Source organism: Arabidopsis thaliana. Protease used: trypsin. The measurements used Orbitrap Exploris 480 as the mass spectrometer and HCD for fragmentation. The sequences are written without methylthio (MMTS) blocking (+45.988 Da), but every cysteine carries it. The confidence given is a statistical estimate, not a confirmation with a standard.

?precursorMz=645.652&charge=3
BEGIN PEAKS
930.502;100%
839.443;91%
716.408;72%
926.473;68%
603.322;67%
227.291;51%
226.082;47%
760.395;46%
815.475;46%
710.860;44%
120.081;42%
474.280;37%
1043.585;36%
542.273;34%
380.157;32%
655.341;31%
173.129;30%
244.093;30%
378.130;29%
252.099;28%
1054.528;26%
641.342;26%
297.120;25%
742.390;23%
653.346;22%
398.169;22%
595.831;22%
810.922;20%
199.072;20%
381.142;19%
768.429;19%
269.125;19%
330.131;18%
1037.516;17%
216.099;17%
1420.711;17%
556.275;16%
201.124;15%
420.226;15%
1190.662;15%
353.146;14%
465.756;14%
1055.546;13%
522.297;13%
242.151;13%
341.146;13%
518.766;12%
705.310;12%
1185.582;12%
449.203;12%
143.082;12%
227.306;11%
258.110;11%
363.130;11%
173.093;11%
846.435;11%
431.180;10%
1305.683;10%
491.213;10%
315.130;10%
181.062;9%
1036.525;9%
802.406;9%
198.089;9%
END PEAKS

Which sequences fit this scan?
ENATVDDFIDVIEGNRK [99%]

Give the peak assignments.
474.280 y4 | 603.322 y5 | 716.408 y6 | 815.475 y7 | 930.502 y8 | 465.756 y8^2 | 1043.585 y9 | 522.297 y9^2 | 1190.662 y10 | 595.831 y10^2 | 1305.683 y11 | 653.346 y11^2 | 1420.711 y12 | 710.860 y12^2 | 760.395 y13^2 | 810.922 y14^2 | 846.435 y15^2 | 244.093 b2 | 315.130 b3 | 802.406 y14-NH3^2 | 226.082 b2-H2O | 297.120 b3-H2O | 398.169 b4-H2O | 216.099 a2 | 173.093 AT internal | 173.129 TV-CO internal | 201.124 TV internal | 330.131 VDD internal | 378.130 DDF internal | 431.180 TVDD internal | 491.213 DDFI internal | 120.081 Imm-F

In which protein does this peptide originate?
Developmentally-regulated G-protein 1 (DRG1, Q9LQK0), residues 221 to 237.

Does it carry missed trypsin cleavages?
1, namely after R16.

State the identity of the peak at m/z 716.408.
The ion y6 accounts for m/z 716.408: the last 6 residues (IEGNRK), charge 1+.